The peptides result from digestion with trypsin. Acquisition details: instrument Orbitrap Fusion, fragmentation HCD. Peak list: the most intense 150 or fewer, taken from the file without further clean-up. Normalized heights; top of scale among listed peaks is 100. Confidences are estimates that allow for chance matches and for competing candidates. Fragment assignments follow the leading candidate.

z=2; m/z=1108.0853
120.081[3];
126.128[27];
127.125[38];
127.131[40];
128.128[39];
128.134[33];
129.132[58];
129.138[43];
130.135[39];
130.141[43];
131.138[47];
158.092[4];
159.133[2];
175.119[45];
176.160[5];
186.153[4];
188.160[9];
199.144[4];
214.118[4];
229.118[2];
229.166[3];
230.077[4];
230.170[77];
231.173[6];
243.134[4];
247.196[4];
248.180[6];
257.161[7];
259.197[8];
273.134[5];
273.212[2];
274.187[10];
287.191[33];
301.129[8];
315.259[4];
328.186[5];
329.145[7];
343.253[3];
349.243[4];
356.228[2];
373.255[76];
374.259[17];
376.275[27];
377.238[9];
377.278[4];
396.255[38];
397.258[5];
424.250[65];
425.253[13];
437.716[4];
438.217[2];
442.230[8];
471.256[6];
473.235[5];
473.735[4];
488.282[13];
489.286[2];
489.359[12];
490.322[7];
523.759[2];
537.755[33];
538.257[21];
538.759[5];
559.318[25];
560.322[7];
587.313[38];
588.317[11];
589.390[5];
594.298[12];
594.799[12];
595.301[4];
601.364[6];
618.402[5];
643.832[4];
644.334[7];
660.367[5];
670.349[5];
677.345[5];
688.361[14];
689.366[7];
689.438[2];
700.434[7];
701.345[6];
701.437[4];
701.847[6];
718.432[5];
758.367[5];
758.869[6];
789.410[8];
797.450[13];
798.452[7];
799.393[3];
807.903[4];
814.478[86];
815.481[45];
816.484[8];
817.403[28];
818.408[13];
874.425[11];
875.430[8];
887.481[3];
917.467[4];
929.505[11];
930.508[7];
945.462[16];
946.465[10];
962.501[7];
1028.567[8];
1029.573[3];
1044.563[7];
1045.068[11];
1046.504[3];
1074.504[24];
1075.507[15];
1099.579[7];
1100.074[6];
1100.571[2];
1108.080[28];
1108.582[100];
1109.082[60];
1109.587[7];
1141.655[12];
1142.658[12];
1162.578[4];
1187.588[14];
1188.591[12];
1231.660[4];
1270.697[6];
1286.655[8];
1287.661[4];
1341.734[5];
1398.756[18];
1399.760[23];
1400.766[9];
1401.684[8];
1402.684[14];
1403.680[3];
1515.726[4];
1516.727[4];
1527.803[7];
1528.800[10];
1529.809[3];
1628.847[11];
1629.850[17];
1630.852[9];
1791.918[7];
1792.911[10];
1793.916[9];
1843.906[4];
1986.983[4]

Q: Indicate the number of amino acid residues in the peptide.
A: Length: 18 residues.

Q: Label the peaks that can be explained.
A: y1 +R 175.119, y2 +V 274.187, y3 +V 373.255, y4 +D 488.282, y5 +L 601.364, y6 +V 700.434, y7 +N 814.478, y8 +D 929.505, y9 +V 1028.567, y10 +L 1141.655, y11 +E 1270.697, y12 +A 1341.734, y13 +G 1398.756, y14 +E 1527.803, y15 +T 1628.847, y16 +Y 1791.918, b1 +(tmt)-G 287.191, b2 +H 424.250, b3 +Y 587.313, b4 +T 688.361, b5 +E 817.403, b6 +G 874.425, b7 +A 945.462, b8 +E 1074.504, b9 +L 1187.588, b9 2+ 594.298, b10 +V 1286.655, b10 2+ 643.832, b11 +D 1401.684, b11 2+ 701.345, b12 +N 1515.726, b12 2+ 758.367, b13 2+ +V 807.903, y1-NH3 158.092, y2-NH3 257.161, y3-NH3 356.228, y4-NH3 471.256, y7-NH3 797.450, b4-H2O 670.349, b5-H2O 799.393, a1 259.197, a2 396.255, a3 559.318, a4 660.367, a5 789.410, a7 917.467, a8 1046.504, precursor 2+ 1108.080, int VV 199.144, int NV 214.118, int LD 229.118, int DN 230.077, int EL 243.134, int HY-CO 273.134, int HY 301.129, int LVD 328.186, int VDN 329.145, int LVDN 442.230, whole tag 230.170, tag reporter 126.128, tag reporter 127.125, tag reporter 127.131, tag reporter 128.128, tag reporter 128.134, tag reporter 129.132, tag reporter 129.138, tag reporter 130.135, tag reporter 130.141, tag reporter 131.138, whole tag iso1 231.173, y3 iso1 374.259, a2 iso1 397.258, b2 iso1 425.253, y4 iso1 489.286, a3 iso1 560.322, b3 iso1 588.317, b9 2+ iso1 594.799, b9 2+ iso2 595.301, b4 iso1 689.366, y6 iso1 701.437, b11 2+ iso1 701.847, b12 2+ iso1 758.869, y7-NH3 iso1 798.452, y7 iso1 815.481, y7 iso2 816.484, b5 iso1 818.408, b6 iso1 875.430, y8 iso1 930.508, b7 iso1 946.465, y9 iso1 1029.573, b8 iso1 1075.507, y10 iso1 1142.658, b9 iso1 1188.591, b10 iso1 1287.661, y13 iso1 1399.760, y13 iso2 1400.766, b12 iso1 1516.727, y14 iso1 1528.800, y14 iso2 1529.809, y15 iso1 1629.850, y15 iso2 1630.852, y16 iso1 1792.911, y16 iso2 1793.916

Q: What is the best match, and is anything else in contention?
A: (tmt)-GHYTEGAELVDNVLDVVR [0.99]